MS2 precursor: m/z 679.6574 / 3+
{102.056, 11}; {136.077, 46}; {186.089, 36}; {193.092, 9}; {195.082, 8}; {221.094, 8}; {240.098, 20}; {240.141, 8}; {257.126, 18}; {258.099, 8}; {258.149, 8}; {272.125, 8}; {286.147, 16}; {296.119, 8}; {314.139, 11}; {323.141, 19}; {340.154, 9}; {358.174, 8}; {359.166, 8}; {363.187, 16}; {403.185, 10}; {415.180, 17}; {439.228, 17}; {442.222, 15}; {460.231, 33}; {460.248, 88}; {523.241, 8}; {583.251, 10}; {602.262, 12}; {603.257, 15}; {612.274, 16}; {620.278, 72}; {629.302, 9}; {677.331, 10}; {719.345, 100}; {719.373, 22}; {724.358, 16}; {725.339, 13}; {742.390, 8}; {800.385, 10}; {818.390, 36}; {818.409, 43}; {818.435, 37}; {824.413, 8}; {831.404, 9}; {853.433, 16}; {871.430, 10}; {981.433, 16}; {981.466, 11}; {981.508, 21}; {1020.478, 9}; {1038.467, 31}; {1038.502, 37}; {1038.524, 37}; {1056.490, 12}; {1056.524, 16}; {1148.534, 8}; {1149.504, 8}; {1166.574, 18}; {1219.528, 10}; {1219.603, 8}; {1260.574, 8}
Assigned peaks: y6 (719.345), y4 (460.248), y5 (620.278), imm Y (136.077), y7 (818.409), y9 (1038.502), b2 (186.089), b3-NH3 (240.098), b3 (257.126), y10 (1166.574), b5-H2O (439.228), y3 (363.187), b7-NH3 (612.274), b8-H2O (724.358), y4-H2O (442.222), y5-NH3 (603.257), b8-NH3 (725.339), b11 (1056.490), y5-H2O (602.262), int PSE (314.139), imm E (102.056), y8 (981.466), y7-H2O (800.385), b9 (871.430), y9-H2O (1020.478), b7 (629.302), y15-H2O²⁺ (831.404), y2-H2O (258.149), y10-H2O (1148.534), int GY (221.094), b4 (358.174), b8 (742.390), y10-NH3 (1149.504), int VDG (272.125)
Peptide call: ANATVDGLEQGYVVC[+57.0215]PSEK (0.99)
Modifications: carbamidomethylation on C15
Share of listed intensity explained: 63%
Backbone bonds with an ion: 13 of 18
Protein match: ATP-dependent RNA helicase DDX18 (DDX18, Q9NVP1)
Position in protein: 393-411
Protein's organism: Homo sapiens
Neutral mass: 2035.950 Da

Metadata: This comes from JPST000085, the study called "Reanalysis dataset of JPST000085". The sample comes from Homo sapiens. Digested with trypsin. The spectra were recorded on TripleTOF 5600.